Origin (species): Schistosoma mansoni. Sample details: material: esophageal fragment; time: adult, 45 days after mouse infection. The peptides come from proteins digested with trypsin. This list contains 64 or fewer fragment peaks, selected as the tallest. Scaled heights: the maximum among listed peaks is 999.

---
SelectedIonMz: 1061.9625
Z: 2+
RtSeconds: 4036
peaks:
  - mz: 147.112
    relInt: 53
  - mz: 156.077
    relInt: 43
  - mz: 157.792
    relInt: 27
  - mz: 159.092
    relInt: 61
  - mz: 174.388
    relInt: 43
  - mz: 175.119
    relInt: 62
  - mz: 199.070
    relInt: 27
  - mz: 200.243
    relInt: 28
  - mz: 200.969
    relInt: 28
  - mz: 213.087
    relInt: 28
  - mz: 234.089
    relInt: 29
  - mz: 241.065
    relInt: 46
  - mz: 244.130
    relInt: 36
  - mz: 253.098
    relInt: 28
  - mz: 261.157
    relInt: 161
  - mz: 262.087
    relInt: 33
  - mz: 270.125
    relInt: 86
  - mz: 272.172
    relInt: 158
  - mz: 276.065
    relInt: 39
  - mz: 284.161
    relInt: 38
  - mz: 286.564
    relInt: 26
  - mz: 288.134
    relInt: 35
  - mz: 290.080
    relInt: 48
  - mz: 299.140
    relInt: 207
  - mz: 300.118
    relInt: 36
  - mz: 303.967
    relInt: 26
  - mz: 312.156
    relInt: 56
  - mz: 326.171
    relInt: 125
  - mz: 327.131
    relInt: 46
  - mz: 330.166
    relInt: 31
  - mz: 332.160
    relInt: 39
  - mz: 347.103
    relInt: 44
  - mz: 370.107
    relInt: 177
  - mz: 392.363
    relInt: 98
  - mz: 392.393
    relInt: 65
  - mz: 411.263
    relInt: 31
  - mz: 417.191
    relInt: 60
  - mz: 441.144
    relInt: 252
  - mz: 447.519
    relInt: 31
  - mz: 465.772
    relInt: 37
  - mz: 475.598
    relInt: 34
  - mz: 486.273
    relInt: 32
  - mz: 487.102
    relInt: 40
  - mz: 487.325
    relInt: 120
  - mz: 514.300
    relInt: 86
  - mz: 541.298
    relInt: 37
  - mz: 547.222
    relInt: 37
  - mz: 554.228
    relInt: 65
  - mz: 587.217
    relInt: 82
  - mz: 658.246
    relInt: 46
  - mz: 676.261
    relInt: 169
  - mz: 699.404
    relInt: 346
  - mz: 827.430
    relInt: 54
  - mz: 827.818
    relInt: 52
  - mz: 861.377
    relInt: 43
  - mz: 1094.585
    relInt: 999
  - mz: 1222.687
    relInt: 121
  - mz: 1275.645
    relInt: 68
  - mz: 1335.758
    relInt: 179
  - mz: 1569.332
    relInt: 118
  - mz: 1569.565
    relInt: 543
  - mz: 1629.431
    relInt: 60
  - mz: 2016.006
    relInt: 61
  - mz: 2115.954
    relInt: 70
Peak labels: {"147.112": "y1", "261.157": "y2", "487.325": "y4", "699.404": "y6", "1275.645": "y10", "327.131": "b2", "244.130": "y2-NH3", "299.140": "a2", "159.092": "imm(W)"}
Assignment: YYTC[Carbamidomethyl]EMFWNEPDLINK
Estimated probability: 90%
Calculated monoisotopic mass: 2121.9176 Da
Explained intensity: 18%
Backbone bonds with an ion: 6 of 15
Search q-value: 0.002
Source protein: Putative nadh-ubiquinone oxidoreductase 42 kD subunit (G4VN60)
Location: 129-144
Protein's organism: Schistosoma mansoni
Measured neutral mass: 2121.910 Da